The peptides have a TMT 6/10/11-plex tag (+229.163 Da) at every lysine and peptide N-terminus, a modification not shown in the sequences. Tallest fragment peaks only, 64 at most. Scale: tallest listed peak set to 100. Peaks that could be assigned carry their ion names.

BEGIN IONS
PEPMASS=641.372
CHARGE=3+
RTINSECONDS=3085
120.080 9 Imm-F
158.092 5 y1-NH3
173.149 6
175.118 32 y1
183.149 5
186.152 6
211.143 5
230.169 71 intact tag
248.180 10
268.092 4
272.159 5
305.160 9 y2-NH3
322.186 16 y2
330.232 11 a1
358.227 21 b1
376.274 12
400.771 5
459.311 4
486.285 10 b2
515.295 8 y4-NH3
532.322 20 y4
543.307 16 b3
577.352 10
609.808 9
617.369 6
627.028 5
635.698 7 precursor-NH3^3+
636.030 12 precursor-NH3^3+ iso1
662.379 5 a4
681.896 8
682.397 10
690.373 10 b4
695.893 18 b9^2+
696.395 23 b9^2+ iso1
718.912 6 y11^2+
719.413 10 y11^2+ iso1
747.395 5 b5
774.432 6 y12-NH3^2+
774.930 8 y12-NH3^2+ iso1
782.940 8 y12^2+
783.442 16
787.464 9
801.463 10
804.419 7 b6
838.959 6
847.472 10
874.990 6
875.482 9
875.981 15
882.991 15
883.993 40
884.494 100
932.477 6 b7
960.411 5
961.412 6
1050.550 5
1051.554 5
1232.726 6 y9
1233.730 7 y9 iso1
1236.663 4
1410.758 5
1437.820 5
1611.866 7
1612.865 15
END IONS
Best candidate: QQGFGGQTKPIFR - almost certain, 99%
Chemical formula: C82[13C]8H142N22[15N]2O22
Theoretical neutral mass: 1921.0940 Da
Explained intensity: 48%
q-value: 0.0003
Observed mass: 1921.094 Da
Order not shown by the fragments: T8-K9, P10-I11

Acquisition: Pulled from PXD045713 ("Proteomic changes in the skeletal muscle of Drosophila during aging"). The sample is from Drosophila melanogaster. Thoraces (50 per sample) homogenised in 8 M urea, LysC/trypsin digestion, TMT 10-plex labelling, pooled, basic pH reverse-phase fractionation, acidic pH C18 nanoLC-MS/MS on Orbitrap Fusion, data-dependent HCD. Peptides were generated by digestion with trypsin. Fragmentation was carried out by HCD, with Orbitrap Fusion as the instrument.